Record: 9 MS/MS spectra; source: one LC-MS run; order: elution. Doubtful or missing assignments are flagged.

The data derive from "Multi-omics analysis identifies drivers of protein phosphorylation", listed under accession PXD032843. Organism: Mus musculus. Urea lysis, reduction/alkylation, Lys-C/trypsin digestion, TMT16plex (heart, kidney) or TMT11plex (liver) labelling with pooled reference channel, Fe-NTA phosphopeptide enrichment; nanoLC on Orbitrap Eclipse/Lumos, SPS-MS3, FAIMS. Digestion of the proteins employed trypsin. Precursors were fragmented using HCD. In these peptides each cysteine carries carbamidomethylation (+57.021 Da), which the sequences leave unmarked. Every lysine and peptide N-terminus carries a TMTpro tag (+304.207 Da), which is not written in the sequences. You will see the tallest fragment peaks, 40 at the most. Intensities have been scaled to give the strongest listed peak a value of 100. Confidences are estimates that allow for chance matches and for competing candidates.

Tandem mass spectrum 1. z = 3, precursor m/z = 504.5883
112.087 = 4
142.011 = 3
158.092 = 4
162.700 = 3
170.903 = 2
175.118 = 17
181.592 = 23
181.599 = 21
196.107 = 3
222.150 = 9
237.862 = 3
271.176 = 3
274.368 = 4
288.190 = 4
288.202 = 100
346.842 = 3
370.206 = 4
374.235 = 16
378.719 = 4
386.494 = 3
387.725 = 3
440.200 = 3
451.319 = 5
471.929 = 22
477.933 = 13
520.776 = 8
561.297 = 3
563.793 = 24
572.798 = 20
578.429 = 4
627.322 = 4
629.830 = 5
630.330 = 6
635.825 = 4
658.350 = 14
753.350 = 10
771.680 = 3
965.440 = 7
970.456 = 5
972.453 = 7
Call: S(ph)PERPTGDLR (confidence 90%)
Monoisotopic mass: 1510.7466 Da | Explained intensity: 50% | Cleavages seen: 5 of 9
Peak identities:
ion	m/z
y2+	288.20
b8-H3PO4++	563.79
precursor-H3PO4+++	471.93
y1+	175.12
y6+	658.35
y9++	520.78
y1-NH3+	158.09
b4-H3PO4++	378.72
imm(R-NH3)	112.09
y2-NH3+	271.18
y5+	561.30

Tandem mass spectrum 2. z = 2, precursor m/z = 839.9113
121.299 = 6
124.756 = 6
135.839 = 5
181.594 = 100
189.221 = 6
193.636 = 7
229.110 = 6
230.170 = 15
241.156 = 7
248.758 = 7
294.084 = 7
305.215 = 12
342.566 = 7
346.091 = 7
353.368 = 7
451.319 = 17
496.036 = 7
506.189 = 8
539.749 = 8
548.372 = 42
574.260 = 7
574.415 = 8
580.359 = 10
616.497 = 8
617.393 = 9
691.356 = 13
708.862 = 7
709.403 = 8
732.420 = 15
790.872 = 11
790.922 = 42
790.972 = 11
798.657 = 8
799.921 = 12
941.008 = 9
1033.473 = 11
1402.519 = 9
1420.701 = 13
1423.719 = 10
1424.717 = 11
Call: unknown

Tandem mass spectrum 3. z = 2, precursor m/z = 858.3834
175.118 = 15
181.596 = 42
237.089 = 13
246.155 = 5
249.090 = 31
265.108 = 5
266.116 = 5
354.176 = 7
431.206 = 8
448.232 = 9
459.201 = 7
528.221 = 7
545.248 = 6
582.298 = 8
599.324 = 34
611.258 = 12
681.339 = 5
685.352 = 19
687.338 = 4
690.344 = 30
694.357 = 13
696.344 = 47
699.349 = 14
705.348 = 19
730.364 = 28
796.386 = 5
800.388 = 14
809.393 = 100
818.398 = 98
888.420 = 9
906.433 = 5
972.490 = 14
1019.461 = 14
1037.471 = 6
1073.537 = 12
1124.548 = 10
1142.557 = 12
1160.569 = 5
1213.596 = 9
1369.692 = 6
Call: unidentified

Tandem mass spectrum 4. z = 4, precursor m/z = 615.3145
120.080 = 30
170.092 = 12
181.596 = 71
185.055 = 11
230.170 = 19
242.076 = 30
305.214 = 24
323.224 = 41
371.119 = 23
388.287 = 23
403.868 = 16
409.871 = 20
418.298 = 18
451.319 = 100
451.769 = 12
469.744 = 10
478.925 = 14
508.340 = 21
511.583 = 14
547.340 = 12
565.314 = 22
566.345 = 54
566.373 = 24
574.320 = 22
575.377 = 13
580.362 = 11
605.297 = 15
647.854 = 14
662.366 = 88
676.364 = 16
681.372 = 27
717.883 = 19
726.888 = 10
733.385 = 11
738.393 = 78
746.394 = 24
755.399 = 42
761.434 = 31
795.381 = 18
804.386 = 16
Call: not identified

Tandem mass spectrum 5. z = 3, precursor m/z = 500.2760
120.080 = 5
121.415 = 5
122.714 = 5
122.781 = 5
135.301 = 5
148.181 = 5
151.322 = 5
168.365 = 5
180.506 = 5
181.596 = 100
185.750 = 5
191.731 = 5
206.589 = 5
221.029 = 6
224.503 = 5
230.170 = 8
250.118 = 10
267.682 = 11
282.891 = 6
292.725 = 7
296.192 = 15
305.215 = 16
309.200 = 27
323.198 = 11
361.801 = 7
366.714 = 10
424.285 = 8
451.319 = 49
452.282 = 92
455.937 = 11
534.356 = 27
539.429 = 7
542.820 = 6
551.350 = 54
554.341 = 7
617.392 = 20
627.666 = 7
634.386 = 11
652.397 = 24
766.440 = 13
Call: FVTNTT(ph)K (confidence 80%)
Peak identities:
ion	m/z
b1+	452.28
b2+	551.35
y1+	451.32
y2-H3PO4+	534.36
b3+	652.40
tag ion	305.22
b4+	766.44
b3-H2O+	634.39
y2-H3PO4++	267.68
a1+	424.29
imm(F)	120.08

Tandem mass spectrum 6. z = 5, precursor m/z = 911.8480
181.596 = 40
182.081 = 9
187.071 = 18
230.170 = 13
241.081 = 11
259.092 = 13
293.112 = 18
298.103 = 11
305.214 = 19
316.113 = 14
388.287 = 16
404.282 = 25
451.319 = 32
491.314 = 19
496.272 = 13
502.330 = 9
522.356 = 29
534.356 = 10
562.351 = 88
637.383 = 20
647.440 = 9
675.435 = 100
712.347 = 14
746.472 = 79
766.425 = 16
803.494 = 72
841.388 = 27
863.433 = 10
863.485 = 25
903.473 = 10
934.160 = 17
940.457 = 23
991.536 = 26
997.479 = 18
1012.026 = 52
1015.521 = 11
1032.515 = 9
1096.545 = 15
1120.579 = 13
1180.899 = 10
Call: unidentified

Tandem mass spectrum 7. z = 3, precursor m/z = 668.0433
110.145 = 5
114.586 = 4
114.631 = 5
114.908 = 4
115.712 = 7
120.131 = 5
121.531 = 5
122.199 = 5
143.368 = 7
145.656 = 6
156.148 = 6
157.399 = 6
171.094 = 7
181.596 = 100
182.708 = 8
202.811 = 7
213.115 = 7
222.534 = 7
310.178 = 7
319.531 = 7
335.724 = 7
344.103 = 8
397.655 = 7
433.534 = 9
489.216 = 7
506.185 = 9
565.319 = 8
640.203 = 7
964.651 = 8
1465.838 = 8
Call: not identified

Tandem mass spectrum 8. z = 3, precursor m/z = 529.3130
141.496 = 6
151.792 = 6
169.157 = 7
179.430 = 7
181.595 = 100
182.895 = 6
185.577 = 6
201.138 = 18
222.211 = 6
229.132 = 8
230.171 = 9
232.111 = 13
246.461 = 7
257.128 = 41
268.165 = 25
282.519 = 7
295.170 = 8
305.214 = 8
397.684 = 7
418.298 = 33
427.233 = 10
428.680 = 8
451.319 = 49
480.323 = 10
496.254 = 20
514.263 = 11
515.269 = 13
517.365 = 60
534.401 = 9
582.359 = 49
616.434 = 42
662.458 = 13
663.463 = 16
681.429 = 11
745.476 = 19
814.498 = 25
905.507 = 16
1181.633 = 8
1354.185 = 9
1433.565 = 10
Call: LVVECVMK (confidence 99%)
Monoisotopic mass: 1584.9229 Da | Explained intensity: 39% | Cleavages seen: 7 of 7
Peak identities:
ion	m/z
b2+	517.37
y1+	451.32
y2+	582.36
b3+	616.43
b1+	418.30
b4+	745.48
b5+	905.51
y3+	681.43
tag ion	305.21

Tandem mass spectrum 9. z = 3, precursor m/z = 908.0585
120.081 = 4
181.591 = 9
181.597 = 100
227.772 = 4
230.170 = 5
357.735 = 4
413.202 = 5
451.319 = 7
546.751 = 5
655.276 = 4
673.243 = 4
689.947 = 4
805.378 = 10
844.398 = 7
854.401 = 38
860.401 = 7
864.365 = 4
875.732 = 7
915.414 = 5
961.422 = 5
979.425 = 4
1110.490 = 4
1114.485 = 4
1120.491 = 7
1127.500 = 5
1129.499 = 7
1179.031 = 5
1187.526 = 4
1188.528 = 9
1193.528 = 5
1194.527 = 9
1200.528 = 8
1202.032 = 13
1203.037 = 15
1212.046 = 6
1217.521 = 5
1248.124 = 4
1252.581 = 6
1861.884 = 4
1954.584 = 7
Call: unknown